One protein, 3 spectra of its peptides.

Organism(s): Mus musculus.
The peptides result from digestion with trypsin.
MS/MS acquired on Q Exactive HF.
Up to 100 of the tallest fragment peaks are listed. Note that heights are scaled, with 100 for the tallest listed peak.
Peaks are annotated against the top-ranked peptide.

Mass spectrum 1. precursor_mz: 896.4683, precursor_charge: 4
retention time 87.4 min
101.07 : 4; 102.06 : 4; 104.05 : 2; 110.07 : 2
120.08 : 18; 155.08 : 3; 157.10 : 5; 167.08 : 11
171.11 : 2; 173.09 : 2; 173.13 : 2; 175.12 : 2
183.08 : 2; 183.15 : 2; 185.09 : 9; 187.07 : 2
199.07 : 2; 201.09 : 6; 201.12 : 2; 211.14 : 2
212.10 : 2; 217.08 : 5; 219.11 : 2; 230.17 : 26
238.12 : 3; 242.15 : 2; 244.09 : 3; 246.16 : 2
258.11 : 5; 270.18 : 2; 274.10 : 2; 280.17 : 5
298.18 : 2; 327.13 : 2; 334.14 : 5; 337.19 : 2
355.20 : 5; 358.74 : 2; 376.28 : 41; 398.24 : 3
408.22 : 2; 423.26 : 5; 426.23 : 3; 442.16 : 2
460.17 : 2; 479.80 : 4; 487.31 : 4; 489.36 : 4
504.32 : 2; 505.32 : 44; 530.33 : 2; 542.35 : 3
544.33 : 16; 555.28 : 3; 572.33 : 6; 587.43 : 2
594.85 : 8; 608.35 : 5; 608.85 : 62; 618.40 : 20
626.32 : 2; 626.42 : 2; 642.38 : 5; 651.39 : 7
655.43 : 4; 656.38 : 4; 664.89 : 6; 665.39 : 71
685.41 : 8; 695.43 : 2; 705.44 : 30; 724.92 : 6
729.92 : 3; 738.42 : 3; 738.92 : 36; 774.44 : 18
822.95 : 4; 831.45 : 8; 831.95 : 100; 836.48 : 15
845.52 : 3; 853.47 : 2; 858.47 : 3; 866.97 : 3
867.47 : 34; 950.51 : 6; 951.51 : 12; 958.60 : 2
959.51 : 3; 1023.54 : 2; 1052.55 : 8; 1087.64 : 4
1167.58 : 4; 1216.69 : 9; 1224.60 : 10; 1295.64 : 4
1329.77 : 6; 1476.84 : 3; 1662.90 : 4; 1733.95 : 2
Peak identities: {"y1 +K[TMT6plex]": 376.28, "y2 +E": 505.32, "y3 +I": 618.40, "y4 +S": 705.44, "y5 +M": 836.48, "y6 +D": 951.51, "y7 +T": 1052.55, "y8 +D": 1167.58, "y9 +G": 1224.60, "y10 +A": 1295.64, "b1 +[TMT6plex]-K[TMT6plex]": 587.43, "b2++ +E": 358.74, "b3 +E": 845.52, "b3++": 423.26, "b4 +L": 958.60, "b4++": 479.80, "b5 +E": 1087.64, "b5++": 544.33, "b6 +E": 1216.69, "b6++": 608.85, "b7 +L": 1329.77, "b7++": 665.39, "b8 +F": 1476.84, "b8++": 738.92, "b9++ +A": 774.44, "b10 +D": 1662.90, "b10++": 831.95, "b11 +A": 1733.95, "b11++": 867.47, "b13++ +PS": 959.51, "y2-H2O": 487.31, "b7-H2O++": 656.38, "b8-H2O++": 729.92, "b10-H2O++": 822.95, "b11-H2O++": 858.47, "b13-H2O++": 950.51, "int. PS-CO": 157.10, "int. PS-H2O": 167.08, "int. LG": 171.11, "int. AE-CO": 173.09, "int. SL-CO": 173.13, "int. AE-H2O": 183.08, "int. PS": 185.09, "int. AD": 187.07, "int. DT-H2O": 199.07, "int. AE": 201.09, "int. SL": 201.12, "int. DT": 217.08, "int. FA": 219.11, "int. LGA": 242.15, "int. AGD": 244.09, "int. ADA": 258.11, "int. GDT": 274.10, "int. PSL-H2O": 280.17, "int. PSL": 298.18, "int. FAD": 334.14, "int. PSLG": 355.20, "int. PSLGA": 426.23, "int. PSLGAE": 555.28, "immonium E": 102.06, "immonium M": 104.05, "immonium F": 120.08, "intact tag": 230.17}
Peptide call: [TMT6plex]-K[TMT6plex]EELEELFADAPSLGAEAGDTDMSIEK[TMT6plex], 99%

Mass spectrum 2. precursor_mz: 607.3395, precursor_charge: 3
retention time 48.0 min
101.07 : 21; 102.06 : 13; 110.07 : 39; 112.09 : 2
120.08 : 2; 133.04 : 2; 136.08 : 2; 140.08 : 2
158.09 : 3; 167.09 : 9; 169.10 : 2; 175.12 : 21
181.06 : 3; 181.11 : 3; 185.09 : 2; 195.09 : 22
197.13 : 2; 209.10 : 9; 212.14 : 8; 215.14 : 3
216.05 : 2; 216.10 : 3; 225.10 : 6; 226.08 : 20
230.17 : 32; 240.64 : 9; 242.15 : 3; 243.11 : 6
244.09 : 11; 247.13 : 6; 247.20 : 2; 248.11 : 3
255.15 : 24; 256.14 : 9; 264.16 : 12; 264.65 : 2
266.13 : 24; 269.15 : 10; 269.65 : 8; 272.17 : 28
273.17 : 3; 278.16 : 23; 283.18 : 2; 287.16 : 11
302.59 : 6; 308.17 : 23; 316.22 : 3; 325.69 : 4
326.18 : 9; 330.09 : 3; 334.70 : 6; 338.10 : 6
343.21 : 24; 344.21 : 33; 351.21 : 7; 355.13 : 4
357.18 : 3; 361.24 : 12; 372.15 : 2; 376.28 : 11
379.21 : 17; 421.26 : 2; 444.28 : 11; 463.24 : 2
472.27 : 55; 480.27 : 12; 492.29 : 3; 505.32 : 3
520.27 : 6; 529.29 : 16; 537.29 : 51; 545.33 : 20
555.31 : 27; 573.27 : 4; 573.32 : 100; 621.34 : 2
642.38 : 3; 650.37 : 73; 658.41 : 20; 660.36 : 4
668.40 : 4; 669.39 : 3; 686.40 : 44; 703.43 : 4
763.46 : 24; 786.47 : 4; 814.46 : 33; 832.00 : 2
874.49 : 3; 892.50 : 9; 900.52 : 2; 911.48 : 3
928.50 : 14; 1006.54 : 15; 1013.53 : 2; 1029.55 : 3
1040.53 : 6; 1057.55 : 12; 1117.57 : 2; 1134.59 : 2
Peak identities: {"y1 +R": 175.12, "y2 +P": 272.17, "y3 +A": 343.21, "y4 +H": 480.27, "y4++": 240.64, "y5 +G": 537.29, "y5++": 269.15, "y6 +L": 650.37, "y6++": 325.69, "y7 +I": 763.46, "y8 +E": 892.50, "y9 +N": 1006.54, "b1 +[TMT6plex]-N": 344.21, "b2 +Q": 472.27, "b3 +T": 573.32, "b4 +L": 686.40, "b5 +Q": 814.46, "b6 +N": 928.50, "b7 +E": 1057.55, "y1-NH3": 158.09, "y2-NH3": 255.15, "y3-NH3": 326.18, "y4-NH3": 463.24, "y5-NH3": 520.27, "y8-H2O": 874.49, "y10-NH3": 1117.57, "b3-H2O": 555.31, "b4-H2O": 668.40, "b6-NH3": 911.48, "b7-NH3": 1040.53, "a1": 316.22, "a2": 444.28, "a3": 545.33, "a4": 658.41, "a5": 786.47, "a6": 900.52, "a7": 1029.55, "int. GH-CO": 167.09, "int. AP": 169.10, "int. HA-CO": 181.11, "int. GH": 195.09, "int. TL-H2O": 197.13, "int. HA": 209.10, "int. TL": 215.14, "int. NE-CO": 216.10, "int. NE-H2O": 226.08, "int. LQ": 242.15, "int. QN": 243.11, "int. NE": 244.09, "int. GHA": 266.13, "int. LGH": 308.17, "int. NEI": 357.18, "int. QNE": 372.15, "int. LGHA": 379.21, "int. ILGH": 421.26, "immonium Q": 101.07, "immonium E": 102.06, "immonium H": 110.07, "immonium R-NH3": 112.09, "intact tag": 230.17}
Peptide call: [TMT6plex]-NQTLQNEILGHAPR, 99%

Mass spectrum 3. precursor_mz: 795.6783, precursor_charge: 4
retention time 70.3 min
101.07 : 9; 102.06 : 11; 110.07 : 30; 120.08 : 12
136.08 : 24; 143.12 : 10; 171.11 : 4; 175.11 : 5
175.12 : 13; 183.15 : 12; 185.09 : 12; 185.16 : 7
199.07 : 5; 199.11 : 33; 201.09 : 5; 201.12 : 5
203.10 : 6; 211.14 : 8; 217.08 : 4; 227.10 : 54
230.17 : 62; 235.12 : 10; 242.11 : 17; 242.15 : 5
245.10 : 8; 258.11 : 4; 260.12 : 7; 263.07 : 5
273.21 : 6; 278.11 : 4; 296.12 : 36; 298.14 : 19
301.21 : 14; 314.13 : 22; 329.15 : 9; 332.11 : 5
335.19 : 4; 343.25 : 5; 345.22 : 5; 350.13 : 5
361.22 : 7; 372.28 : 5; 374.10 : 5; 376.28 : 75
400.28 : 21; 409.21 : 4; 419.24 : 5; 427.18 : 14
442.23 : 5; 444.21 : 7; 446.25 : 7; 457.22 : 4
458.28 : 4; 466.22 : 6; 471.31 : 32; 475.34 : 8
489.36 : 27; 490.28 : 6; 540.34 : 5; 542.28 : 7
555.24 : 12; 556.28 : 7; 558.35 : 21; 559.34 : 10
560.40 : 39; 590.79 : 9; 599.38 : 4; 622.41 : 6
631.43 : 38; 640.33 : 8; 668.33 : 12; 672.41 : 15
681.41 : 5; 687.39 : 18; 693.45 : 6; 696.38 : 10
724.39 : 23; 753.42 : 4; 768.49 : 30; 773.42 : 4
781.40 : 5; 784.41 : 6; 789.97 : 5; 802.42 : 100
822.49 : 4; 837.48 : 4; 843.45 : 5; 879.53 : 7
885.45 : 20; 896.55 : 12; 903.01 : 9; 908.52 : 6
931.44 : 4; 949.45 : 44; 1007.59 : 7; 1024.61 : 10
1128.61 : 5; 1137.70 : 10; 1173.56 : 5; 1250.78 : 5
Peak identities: {"y1 +K[TMT6plex]": 376.28, "y2 +I": 489.36, "y3 +A": 560.40, "y4 +A": 631.43, "y5 +H": 768.49, "y6 +Q": 896.55, "y7 +Q": 1024.61, "y8 +L": 1137.70, "y9 +L": 1250.78, "y12++ +AEQ": 789.97, "y14++ +PE": 903.01, "b1 +[TMT6plex]-A": 301.21, "b2 +V": 400.28, "b3 +A": 471.31, "b4 +S": 558.35, "b5 +E": 687.39, "b6 +D": 802.42, "b7 +M[Oxidation]": 949.45, "y6-NH3": 879.53, "y7-NH3": 1007.59, "y10-NH3++": 681.41, "b4-H2O": 540.34, "b6-H2O": 784.41, "b7-CH4SO": 885.45, "b7-H2O": 931.44, "a1": 273.21, "a2": 372.28, "int. VA-CO": 143.12, "int. VA": 171.11, "int. LP-CO": 183.15, "int. SE-H2O": 199.07, "int. PE-CO": 199.11, "int. EA": 201.09, "int. SL": 201.12, "int. LP": 211.14, "int. SE": 217.08, "int. PE": 227.10, "int. QL": 242.15, "int. M[Oxidation]P": 245.10, "int. EQ": 258.11, "int. DM[Oxidation]": 263.07, "int. PES-H2O": 296.12, "int. PEA": 298.14, "int. PES": 314.13, "int. AEQ": 329.15, "int. SED": 332.11, "int. PEAE": 427.18, "int. AEQL": 442.23, "int. PEAEQ": 555.24, "int. PEAEQL": 668.33, "immonium Q": 101.07, "immonium E": 102.06, "immonium H": 110.07, "intact tag": 230.17}
Peptide call: [TMT6plex]-AVASEDM[Oxidation]PESLPEAEQLLQQHAAIK[TMT6plex], 99%

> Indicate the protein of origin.
Spectrin beta chain, erythrocytic (Sptb, P15508).